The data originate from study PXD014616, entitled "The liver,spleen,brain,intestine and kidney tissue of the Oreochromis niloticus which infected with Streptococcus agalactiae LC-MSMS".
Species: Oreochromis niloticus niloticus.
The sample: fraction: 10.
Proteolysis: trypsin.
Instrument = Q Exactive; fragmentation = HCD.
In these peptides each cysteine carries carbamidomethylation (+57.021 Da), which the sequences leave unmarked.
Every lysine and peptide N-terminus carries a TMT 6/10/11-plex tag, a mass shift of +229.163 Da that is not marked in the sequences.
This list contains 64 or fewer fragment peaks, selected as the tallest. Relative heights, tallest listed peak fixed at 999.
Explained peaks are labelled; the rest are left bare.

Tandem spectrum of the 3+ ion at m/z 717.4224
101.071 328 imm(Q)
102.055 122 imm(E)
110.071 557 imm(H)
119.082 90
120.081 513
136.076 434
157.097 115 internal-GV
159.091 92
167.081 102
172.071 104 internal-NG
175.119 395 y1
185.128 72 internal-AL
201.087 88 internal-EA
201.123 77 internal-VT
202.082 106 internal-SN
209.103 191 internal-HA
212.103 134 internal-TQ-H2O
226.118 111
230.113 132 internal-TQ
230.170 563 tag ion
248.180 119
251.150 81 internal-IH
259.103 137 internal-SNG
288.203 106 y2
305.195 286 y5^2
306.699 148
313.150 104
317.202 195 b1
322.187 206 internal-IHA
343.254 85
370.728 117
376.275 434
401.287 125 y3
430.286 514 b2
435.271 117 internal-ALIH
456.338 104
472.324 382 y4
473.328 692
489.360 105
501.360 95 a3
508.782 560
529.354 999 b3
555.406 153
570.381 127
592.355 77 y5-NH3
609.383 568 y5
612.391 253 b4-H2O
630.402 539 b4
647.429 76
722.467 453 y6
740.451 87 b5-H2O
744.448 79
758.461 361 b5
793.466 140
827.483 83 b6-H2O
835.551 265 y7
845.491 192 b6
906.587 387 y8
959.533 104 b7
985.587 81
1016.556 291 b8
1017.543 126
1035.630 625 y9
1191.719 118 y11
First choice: SLVTQSNGVEALIHAILR
Estimated confidence: secure, 99%
Alternatives: none
Mods: only the fixed ones | Theoretical neutral mass: 2149.2422 Da | Error: +1.5 ppm | Explained intensity: 70% | Bond coverage: 17 of 17 | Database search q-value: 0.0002 | Protein match: Junction plakoglobin a (JUP, I3KRC8) | Species: Oreochromis niloticus | Precursor neutral mass: 2149.245 Da | Order not fixed by the main ion series: none